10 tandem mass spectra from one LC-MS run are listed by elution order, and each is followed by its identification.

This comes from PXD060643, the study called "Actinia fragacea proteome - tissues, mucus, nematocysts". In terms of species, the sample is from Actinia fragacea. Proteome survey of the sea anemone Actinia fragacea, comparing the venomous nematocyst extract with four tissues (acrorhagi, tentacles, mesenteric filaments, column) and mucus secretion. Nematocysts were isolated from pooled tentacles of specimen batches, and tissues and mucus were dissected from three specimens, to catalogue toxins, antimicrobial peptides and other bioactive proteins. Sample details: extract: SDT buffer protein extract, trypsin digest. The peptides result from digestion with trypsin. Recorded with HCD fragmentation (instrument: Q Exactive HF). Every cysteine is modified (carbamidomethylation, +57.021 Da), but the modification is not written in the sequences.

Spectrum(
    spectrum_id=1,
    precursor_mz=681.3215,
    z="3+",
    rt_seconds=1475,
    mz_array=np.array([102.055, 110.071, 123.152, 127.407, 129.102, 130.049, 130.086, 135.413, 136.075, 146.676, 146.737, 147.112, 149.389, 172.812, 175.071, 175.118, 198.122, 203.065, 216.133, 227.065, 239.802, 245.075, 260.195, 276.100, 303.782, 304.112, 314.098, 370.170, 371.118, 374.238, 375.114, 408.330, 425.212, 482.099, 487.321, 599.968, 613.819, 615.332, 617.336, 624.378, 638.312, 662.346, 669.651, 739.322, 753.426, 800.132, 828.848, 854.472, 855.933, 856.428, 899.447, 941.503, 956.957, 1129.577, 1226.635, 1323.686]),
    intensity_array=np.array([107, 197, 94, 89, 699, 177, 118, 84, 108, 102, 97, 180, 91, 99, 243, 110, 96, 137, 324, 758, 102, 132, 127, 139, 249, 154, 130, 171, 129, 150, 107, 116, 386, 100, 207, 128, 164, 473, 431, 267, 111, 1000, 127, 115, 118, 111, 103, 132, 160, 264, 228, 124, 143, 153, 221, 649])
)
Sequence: (ac)-SDSGDSKPPSTSTEHINLK
How sure: fairly confident, 90%
Modifications: acetylation on the N-terminus
Molecular formula: C84H136N24O35
Calculated monoisotopic mass: 2040.9600 Da
Precursor mass error: -8.5 ppm
Protein: Small ubiquitin-related modifier (LOC116308816, A0A6P8JFU1)
Observed mass: 2040.943 Da
Fragment annotation:
m/z 662.346: y12++
m/z 227.065: b2-H2O
m/z 129.102: y1-H2O
m/z 1323.686: y12
m/z 216.133: int SK
m/z 624.378: y5
m/z 856.428: y16++ M+1
m/z 175.071: int DS-CO
m/z 899.447: y17++
m/z 1226.635: y11
m/z 487.321: y4
m/z 110.071: Imm-H
m/z 147.112: y1
m/z 130.049: b1
m/z 613.819: y11++
m/z 855.933: y16++
m/z 304.112: a3
m/z 1129.577: y10
m/z 374.238: y3
m/z 956.957: y18++
m/z 203.065: int DS
m/z 854.472: y7
m/z 245.075: b2
m/z 314.098: b3-H2O
m/z 371.118: b4-H2O
m/z 599.968: y17+++
m/z 260.195: y2
m/z 941.503: y8
m/z 130.086: y1-NH3
m/z 753.426: y6
m/z 638.312: y18+++
m/z 375.114: int DSGD
m/z 102.055: a1
m/z 198.122: int SK-H2O

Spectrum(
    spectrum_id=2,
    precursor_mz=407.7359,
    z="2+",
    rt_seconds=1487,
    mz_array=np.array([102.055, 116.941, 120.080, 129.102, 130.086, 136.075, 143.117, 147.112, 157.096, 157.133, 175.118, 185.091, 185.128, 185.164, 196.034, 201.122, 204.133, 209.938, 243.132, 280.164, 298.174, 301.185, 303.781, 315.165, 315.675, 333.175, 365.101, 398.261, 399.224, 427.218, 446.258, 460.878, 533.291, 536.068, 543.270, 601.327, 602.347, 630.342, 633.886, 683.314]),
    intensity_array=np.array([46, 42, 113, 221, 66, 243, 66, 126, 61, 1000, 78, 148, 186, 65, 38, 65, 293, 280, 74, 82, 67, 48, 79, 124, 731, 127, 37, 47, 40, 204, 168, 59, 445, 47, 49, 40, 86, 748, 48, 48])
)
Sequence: AIPSLEGK
How sure: confident, 99%
Modifications: none
Molecular formula: C36H63N9O12
Calculated monoisotopic mass: 813.4596 Da
Precursor mass error: -2.9 ppm
Observed mass: 813.457 Da
Fragment annotation:
m/z 157.133: a2
m/z 630.342: y6
m/z 315.675: y6++
m/z 533.291: y5
m/z 204.133: y2
m/z 129.102: y1-H2O
m/z 427.218: int PSLE
m/z 185.128: b2
m/z 446.258: y4
m/z 185.091: int PS
m/z 333.175: y3
m/z 147.112: y1
m/z 315.165: y3-H2O
m/z 280.164: int IPS-H2O
m/z 243.132: int LE
m/z 298.174: int IPS
m/z 130.086: y1-NH3
m/z 201.122: int SL
m/z 157.096: int PS-CO
m/z 102.055: Imm-E
m/z 399.224: precursor-NH3++

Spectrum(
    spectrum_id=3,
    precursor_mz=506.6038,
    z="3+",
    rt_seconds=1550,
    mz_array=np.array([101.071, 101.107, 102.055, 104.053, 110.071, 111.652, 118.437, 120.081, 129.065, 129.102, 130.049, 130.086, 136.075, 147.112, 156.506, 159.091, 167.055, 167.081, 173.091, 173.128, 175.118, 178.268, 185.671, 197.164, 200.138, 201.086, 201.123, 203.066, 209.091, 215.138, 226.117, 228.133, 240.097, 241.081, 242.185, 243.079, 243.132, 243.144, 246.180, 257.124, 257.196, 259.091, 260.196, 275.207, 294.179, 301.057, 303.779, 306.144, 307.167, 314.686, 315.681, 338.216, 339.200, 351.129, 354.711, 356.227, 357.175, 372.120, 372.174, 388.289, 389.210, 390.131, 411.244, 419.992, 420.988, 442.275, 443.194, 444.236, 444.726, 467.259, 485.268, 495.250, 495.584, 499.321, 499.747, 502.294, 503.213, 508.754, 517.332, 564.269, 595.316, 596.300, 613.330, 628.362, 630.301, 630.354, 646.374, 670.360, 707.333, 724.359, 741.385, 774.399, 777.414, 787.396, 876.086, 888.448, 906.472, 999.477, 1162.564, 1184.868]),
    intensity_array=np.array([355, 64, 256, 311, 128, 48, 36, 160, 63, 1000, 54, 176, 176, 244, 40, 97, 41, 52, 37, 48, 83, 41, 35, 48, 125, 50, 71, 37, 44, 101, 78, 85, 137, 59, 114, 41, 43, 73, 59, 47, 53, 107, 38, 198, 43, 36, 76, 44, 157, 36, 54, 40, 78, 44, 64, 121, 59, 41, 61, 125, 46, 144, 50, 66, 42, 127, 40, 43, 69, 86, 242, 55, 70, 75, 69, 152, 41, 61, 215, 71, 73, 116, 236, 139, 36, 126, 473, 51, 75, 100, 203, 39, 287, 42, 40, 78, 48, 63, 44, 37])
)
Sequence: KNLEQQMEELKK
How sure: confident, 99%
Modifications: none
Molecular formula: C64H112N18O22S
Calculated monoisotopic mass: 1516.7919 Da
Precursor mass error: -1.6 ppm
Protein: Myosin heavy chain, striated muscle-like isoform X1 (LOC116299520, A0A6P8IE54)
Observed mass: 1516.790 Da
Fragment annotation:
m/z 129.102: y1-H2O
m/z 646.374: y5
m/z 101.071: Imm-Q
m/z 104.053: Imm-M
m/z 777.414: y6
m/z 102.055: Imm-E
m/z 147.112: y1
m/z 485.268: b4
m/z 613.330: b5
m/z 517.332: y4
m/z 741.385: b6
m/z 275.207: y2
m/z 130.086: y1-NH3
m/z 307.167: b5++
m/z 390.131: int MEE
m/z 628.362: y5-H2O
m/z 200.138: int NL-CO
m/z 388.289: y3
m/z 356.227: b3
m/z 596.300: b5-NH3
m/z 242.185: int LK
m/z 259.091: int EE
m/z 215.138: int LE-CO
m/z 724.359: b6-NH3
m/z 467.259: b4-H2O
m/z 228.133: int NL
m/z 339.200: b3-NH3
m/z 226.117: b2-NH3
m/z 888.448: y7-NH3
m/z 499.321: y4-H2O
m/z 243.144: b2
m/z 595.316: b5-H2O
m/z 444.726: y7-NH3++
m/z 101.107: a1
m/z 372.174: int EEL
m/z 508.754: y8-NH3++
m/z 357.175: int NLE
m/z 241.081: int EE-H2O
m/z 257.196: y2-H2O
m/z 257.124: int QQ
m/z 389.210: y6++
m/z 1162.564: y9
m/z 444.236: y7-H2O++
m/z 243.132: int LE
m/z 503.213: int MEEL
m/z 372.120: int MEE-H2O
m/z 338.216: b3-H2O
m/z 314.686: y5-H2O++

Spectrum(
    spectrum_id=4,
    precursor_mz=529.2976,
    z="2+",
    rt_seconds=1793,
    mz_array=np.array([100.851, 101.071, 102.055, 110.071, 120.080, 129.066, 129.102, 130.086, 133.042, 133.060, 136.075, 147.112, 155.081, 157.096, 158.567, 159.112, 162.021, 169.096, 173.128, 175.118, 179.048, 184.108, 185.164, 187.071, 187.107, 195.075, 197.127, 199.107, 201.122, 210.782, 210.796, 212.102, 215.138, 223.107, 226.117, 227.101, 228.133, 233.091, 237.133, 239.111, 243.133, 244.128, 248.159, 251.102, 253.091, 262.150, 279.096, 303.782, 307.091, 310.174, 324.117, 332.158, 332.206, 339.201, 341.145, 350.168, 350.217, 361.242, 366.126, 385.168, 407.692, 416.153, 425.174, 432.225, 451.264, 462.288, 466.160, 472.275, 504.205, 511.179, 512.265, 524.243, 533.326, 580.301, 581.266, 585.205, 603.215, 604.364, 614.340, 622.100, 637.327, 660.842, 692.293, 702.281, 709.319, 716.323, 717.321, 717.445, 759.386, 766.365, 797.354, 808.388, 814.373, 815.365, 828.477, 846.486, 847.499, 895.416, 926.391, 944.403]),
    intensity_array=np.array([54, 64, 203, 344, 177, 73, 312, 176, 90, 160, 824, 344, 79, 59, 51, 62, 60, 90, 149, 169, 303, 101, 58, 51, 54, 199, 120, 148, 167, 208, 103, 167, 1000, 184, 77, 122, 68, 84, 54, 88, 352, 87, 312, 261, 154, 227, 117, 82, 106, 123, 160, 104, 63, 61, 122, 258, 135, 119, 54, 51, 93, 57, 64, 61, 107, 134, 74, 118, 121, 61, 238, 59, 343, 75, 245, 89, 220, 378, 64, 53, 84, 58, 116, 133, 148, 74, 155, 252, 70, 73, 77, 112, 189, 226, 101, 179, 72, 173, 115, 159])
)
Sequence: NPELAATLTK
How sure: confident, 99%
Modifications: none
Molecular formula: C46H80N12O16
Calculated monoisotopic mass: 1056.5815 Da
Precursor mass error: -0.8 ppm
Protein: Glutathione hydrolase 1 proenzyme-like (LOC116304789, A0A6P8ITA0)
Observed mass: 1056.581 Da
Fragment annotation:
m/z 604.364: y6
m/z 147.112: y1
m/z 533.326: y5
m/z 129.102: y1-H2O
m/z 248.159: y2
m/z 717.445: y7
m/z 102.055: Imm-E
m/z 195.075: b2-NH3
m/z 846.486: y8
m/z 130.086: y1-NH3
m/z 212.102: b2
m/z 324.117: b3-NH3
m/z 350.217: y7-H2O++
m/z 462.288: y4
m/z 341.145: b3
m/z 361.242: y3
m/z 472.275: y9++
m/z 184.108: a2
m/z 828.477: y8-H2O
m/z 244.128: int AAT
m/z 226.117: int AAT-H2O

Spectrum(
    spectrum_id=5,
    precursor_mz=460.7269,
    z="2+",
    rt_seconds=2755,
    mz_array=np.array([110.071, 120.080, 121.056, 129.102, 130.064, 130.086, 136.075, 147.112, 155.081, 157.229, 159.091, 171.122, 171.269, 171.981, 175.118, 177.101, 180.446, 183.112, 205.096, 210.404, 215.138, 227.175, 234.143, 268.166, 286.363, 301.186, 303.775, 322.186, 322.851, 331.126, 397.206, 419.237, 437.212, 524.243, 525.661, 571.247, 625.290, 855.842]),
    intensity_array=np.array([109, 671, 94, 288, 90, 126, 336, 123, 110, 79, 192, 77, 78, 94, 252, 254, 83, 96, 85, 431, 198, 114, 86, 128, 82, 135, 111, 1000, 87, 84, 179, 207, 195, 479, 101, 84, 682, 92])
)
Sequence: (pyro)-QALTSDFR
How sure: confident, 99%
Modifications: cyclisation to pyroglutamate on the N-terminus
Molecular formula: C40H61N11O14
Calculated monoisotopic mass: 919.4399 Da
Precursor mass error: -0.8 ppm
Protein: Serine hydroxymethyltransferase (LOC116295461, A0A6P8HUZ8)
Observed mass: 919.439 Da
Fragment annotation:
m/z 322.186: y2
m/z 625.290: y5
m/z 120.080: Imm-F
m/z 524.243: y4
m/z 175.118: y1
m/z 215.138: int LT
m/z 437.212: y3
m/z 397.206: b4
m/z 268.166: a3
m/z 155.081: a2

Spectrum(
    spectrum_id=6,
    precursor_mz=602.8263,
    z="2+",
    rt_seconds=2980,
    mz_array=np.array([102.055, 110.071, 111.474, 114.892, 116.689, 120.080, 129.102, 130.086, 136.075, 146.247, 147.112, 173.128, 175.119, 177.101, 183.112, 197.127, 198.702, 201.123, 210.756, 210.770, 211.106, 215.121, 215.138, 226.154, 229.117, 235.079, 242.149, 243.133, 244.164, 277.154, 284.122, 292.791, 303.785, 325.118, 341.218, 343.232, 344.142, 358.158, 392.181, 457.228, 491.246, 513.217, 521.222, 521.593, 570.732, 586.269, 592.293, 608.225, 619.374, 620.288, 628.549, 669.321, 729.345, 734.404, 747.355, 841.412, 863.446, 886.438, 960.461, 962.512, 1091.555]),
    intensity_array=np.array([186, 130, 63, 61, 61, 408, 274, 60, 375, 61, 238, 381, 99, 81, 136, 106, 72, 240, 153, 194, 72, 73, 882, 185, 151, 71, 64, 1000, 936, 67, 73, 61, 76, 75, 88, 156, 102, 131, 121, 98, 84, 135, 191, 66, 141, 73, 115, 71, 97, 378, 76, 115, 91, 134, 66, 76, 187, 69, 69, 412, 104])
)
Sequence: IEVEDLYVPK
How sure: confident, 99%
Modifications: none
Molecular formula: C56H89N11O18
Calculated monoisotopic mass: 1203.6387 Da
Precursor mass error: -0.5 ppm
Protein: peptidylprolyl isomerase (LOC116290140, A0A6P8HK74)
Observed mass: 1203.638 Da
Fragment annotation:
m/z 243.133: b2
m/z 244.164: y2
m/z 215.138: a2
m/z 962.512: y8
m/z 136.075: Imm-Y
m/z 129.102: y1-H2O
m/z 201.123: int EV-CO
m/z 147.112: y1
m/z 521.222: int EDLY
m/z 863.446: y7
m/z 102.055: Imm-E
m/z 226.154: y2-H2O
m/z 343.232: y3
m/z 229.117: int EV
m/z 734.404: y6
m/z 358.158: int EVE
m/z 392.181: int DLY
m/z 197.127: int VP
m/z 1091.555: y9
m/z 344.142: int VED
m/z 457.228: int VEDL
m/z 619.374: y5
m/z 491.246: int DLYV
m/z 586.269: b5
m/z 211.106: int EV-H2O
m/z 277.154: int LY
m/z 130.086: y1-NH3

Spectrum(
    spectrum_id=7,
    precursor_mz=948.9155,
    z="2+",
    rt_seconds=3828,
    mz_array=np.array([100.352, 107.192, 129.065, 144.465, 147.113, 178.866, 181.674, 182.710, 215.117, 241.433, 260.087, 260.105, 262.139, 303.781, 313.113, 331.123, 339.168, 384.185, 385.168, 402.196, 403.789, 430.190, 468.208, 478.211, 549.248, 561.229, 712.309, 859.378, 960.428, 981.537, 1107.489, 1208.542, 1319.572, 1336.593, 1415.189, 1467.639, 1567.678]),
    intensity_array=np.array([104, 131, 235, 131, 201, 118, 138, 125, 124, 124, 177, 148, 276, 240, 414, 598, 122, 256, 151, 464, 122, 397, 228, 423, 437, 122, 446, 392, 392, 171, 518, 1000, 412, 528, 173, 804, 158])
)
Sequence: AGADVM(ox)QTFTFYASEDK
How sure: confident, 99%
Modifications: oxidation on M6
Molecular formula: C83H121N19O30S
Calculated monoisotopic mass: 1895.8247 Da
Precursor mass error: -4.4 ppm
Observed mass: 1895.816 Da
Fragment annotation:
m/z 1208.542: y10
m/z 1336.593: y11
m/z 1107.489: y9
m/z 712.309: y6
m/z 549.248: y5
m/z 478.211: y4
m/z 1319.572: y11-NH3
m/z 859.378: y7
m/z 960.428: y8
m/z 262.139: y2
m/z 129.065: b2
m/z 147.113: y1
m/z 561.229: b6

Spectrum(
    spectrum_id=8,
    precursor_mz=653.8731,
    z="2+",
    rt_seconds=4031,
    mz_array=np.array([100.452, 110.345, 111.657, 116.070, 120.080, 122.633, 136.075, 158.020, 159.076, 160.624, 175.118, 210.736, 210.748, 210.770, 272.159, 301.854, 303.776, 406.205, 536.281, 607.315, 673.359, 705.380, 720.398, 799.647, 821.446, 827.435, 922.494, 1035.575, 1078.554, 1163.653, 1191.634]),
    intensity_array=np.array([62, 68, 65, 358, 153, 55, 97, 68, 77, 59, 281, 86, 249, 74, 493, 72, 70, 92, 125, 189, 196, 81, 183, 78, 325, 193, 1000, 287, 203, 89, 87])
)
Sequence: TGLITTLAVFDR
How sure: confident, 99%
Modifications: none
Molecular formula: C59H99N15O18
Calculated monoisotopic mass: 1305.7293 Da
Precursor mass error: +1.8 ppm
Protein: Protocadherin-like protein (LOC116305383, A0A6P8IZC5)
Observed mass: 1305.732 Da
Fragment annotation:
m/z 922.494: y8
m/z 272.159: b3
m/z 821.446: y7
m/z 1035.575: y9
m/z 175.118: y1
m/z 607.315: y5
m/z 720.398: y6
m/z 120.080: Imm-F
m/z 536.281: y4
m/z 159.076: b2

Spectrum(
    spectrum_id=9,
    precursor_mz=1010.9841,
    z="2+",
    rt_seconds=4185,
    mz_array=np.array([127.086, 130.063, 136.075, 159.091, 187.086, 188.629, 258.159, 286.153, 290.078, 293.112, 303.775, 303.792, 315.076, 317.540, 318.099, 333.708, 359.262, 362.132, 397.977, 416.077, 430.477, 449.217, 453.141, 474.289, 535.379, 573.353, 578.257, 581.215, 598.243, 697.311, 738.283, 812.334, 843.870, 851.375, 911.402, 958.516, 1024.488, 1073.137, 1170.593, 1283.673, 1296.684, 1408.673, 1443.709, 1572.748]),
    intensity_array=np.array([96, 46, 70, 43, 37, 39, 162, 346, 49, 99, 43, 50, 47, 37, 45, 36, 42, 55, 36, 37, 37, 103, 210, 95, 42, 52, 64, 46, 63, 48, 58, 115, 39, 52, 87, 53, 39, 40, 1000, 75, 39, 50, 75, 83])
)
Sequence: VWYECIPDEANAVDVLK
How sure: confident, 99%
Modifications: only the fixed ones
Molecular formula: C91H137N21O29S
Calculated monoisotopic mass: 2019.9612 Da
Precursor mass error: -3.7 ppm
Protein: Cuticle collagen 1-like (LOC116299669, A0A6P8IDG1)
Observed mass: 2019.954 Da
Fragment annotation:
m/z 1170.593: y11
m/z 286.153: b2
m/z 453.141: int YEC
m/z 258.159: a2
m/z 449.217: b3
m/z 293.112: int YE
m/z 474.289: y4
m/z 1572.748: y14
m/z 1443.709: y13
m/z 1283.673: y12
m/z 136.075: Imm-Y
m/z 578.257: b4
m/z 598.243: int PDEANA
m/z 738.283: b5
m/z 958.516: y9
m/z 573.353: y5
m/z 851.375: b6
m/z 290.078: int EC
m/z 159.091: Imm-W
m/z 359.262: y3

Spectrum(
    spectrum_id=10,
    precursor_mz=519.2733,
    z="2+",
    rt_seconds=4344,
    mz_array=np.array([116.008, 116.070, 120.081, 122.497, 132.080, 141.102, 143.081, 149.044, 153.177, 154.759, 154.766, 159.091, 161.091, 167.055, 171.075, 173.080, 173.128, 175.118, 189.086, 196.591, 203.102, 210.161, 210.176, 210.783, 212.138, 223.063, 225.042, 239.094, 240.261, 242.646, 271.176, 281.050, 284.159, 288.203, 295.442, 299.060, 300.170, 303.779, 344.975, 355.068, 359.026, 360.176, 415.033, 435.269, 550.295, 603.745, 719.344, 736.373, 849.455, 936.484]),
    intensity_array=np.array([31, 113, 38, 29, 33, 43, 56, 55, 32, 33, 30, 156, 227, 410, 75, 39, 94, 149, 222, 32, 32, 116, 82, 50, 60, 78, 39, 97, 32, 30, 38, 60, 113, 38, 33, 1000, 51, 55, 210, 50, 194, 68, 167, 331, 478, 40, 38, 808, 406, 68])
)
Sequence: TSLWDFIR
How sure: confident, 99%
Modifications: none
Molecular formula: C49H72N12O13
Calculated monoisotopic mass: 1036.5342 Da
Precursor mass error: -2.1 ppm
Protein: Uncharacterized protein LOC116290940 isoform X2 (LOC116290940, A0A6P8HMQ2)
Observed mass: 1036.532 Da
Fragment annotation:
m/z 736.373: y5
m/z 550.295: y4
m/z 849.455: y6
m/z 435.269: y3
m/z 161.091: a2
m/z 189.086: b2
m/z 159.091: Imm-W
m/z 175.118: y1
m/z 284.159: b3-H2O
m/z 171.075: b2-H2O
m/z 936.484: y7
m/z 360.176: y5-NH3++
m/z 300.170: int LW
m/z 271.176: y2-NH3
m/z 288.203: y2
m/z 719.344: y5-NH3
m/z 120.081: Imm-F